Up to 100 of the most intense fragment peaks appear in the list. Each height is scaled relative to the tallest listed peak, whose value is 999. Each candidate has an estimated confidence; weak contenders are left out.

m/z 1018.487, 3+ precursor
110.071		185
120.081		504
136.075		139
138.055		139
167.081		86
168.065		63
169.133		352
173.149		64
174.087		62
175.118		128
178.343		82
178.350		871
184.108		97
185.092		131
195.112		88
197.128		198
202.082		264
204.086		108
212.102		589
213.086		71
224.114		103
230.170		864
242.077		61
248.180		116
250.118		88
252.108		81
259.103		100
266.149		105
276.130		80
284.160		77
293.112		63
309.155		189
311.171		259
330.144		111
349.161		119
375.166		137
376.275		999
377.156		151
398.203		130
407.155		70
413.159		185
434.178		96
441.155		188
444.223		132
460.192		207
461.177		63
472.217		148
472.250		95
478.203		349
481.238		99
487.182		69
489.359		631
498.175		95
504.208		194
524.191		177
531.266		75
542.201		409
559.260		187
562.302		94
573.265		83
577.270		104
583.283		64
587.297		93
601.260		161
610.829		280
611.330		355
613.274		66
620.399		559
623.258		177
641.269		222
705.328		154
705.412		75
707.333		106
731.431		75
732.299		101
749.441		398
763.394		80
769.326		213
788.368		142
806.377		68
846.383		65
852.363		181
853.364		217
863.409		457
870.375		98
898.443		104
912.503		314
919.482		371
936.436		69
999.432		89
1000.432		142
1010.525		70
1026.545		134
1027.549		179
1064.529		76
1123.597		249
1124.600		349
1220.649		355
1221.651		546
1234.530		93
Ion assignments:
ion	m/z
y1	376.275
whole tag	230.170
y2	489.359
y3	620.399
imm(F)	120.081
b4	542.201
y4	749.441
y8^2+ isotope	611.330
y8	1220.649
b4-64	478.203
y5	912.503
y8^2+	610.829
internal-PVN	311.171
y7	1123.597
b5	641.269
b6	769.326
internal-PNYE	504.208
internal-PPN	309.155
b3	441.155
imm(H)	110.071
a3	413.159
b7-18	852.363
b4-18	524.191
b5-18	623.258
internal-PPNYE	601.260
b6-64	705.328
b3-64	377.156
internal-PPNY	472.217
imm(Y)	136.075
internal-PNY	375.166
y6	1026.545
internal-SPVN	398.203
internal-SPV-18	266.149
b5-64	577.270
internal-PPNYEM	732.299
internal-NSG	259.103
b7	870.375
y7^2+	562.302
b8-18	999.432
internal-SPV	284.160
y4-18	731.431
internal-NYE	407.155
b7-64	806.377
a5	613.274
internal-PVNSGQ	583.283
Candidates, best first: {"[+42.0106]-M[+15.9949]NHTVQTFFSPVNSGQPPNYEMLK[+229.1629]": "90%"}
Formula: C133[13C]4H206N33[15N]O41S2
Share of listed intensity explained: 55%
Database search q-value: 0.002
Precursor neutral mass: 3052.439 Da

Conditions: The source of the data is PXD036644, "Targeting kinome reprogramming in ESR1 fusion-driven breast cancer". The study covers Homo sapiens and Mus musculus. The sample: material: patient-derived xenograft tumor; clinical group: ER-positive breast cancer; fraction: 04. Proteolysis: trypsin. Acquisition details: instrument LTQ Orbitrap, fragmentation HCD.